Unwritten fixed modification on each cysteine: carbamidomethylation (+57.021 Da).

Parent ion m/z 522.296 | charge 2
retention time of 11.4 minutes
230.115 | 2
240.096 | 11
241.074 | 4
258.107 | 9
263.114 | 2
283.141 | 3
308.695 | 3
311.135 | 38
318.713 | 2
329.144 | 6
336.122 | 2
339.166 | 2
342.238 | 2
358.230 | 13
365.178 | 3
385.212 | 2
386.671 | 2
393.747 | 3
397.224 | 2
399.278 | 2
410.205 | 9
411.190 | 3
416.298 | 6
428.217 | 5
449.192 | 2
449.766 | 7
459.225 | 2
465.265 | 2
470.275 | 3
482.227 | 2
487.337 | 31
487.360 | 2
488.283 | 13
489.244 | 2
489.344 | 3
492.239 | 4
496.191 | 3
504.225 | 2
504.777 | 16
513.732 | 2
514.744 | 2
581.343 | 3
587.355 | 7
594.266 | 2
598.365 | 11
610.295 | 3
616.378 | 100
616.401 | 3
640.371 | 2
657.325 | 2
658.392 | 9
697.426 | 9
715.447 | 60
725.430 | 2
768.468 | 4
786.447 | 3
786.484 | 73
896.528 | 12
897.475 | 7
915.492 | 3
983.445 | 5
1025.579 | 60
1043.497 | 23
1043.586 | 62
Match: EQAVEAIRK (confident, 99%)
Calculated monoisotopic mass: 1042.5771 Da; Intensity explained: 69%; Bond coverage: 6 of 8; Source protein: GMP synthase [glutamine-hydrolyzing] (guaA, Q577H0); Organism: Brucella abortus; Neutral mass: 1042.577 Da
Marked peaks: a2 230.115, b2-H2O 240.096, b2 258.107, y5(2+) 308.695, b3-H2O 311.135, b3 329.144, y6(2+) 358.230, y7(2+) 393.747, y3-NH3 399.278, b4-H2O 410.205, b4-NH3 411.190, y3 416.298, b4 428.217, int(EAIR) 470.275, y4 487.337, y5-H2O 598.365, b6-H2O 610.295, y5 616.378, y6-H2O 697.426, y6 715.447, y7-H2O 768.468, y7 786.484, y8-H2O 896.528, b8 897.475, parent 1043.586

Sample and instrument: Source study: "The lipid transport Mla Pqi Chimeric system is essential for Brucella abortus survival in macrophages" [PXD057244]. Sample: Brucella abortus. Enzyme used for proteolysis: trypsin. The mass spectrometer was timsTOF Pro.